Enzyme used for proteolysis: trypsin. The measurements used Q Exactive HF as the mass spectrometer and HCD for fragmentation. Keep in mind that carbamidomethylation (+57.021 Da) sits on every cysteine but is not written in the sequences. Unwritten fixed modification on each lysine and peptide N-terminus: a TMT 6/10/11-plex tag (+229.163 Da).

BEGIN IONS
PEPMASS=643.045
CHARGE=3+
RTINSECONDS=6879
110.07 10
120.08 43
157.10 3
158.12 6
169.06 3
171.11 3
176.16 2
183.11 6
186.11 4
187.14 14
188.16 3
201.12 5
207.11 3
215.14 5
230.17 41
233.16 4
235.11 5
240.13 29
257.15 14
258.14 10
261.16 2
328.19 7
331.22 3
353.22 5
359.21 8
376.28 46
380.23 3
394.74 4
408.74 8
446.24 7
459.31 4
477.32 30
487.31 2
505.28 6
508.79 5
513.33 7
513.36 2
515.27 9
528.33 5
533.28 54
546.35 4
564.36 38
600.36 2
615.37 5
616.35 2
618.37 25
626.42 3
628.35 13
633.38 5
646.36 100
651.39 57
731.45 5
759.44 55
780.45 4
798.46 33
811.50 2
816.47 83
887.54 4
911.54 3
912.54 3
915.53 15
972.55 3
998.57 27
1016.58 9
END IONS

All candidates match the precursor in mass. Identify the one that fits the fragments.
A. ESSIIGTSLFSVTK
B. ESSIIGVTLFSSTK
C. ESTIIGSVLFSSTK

Answer: B

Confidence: near certain
Fragment ions:
646.36: b4
816.47: b6
651.39: y4
759.44: b5
533.28: b3
376.28: y1
120.08: imm F
230.17: intact tag
564.36: y3
798.46: y5
477.32: y2
240.13: int GVT-H2O
998.57: b8-H2O
618.37: a4
915.53: b7
187.14: int TL-CO
628.35: b4-H2O
258.14: int GVT
515.27: b3-H2O
1016.58: b8
359.21: b1
446.24: b2
505.28: a3
183.11: int SI-H2O
215.14: int TL
201.12: int SI
731.45: a5
633.38: y4-H2O
235.11: int FS
887.54: a7
780.45: y5-H2O
233.16: int LF-CO
546.35: y3-H2O
459.31: y2-H2O
157.10: int GV
207.11: int FS-CO
912.54: y6 isotope
911.54: y6
331.22: a1
171.11: int IG
261.16: int LF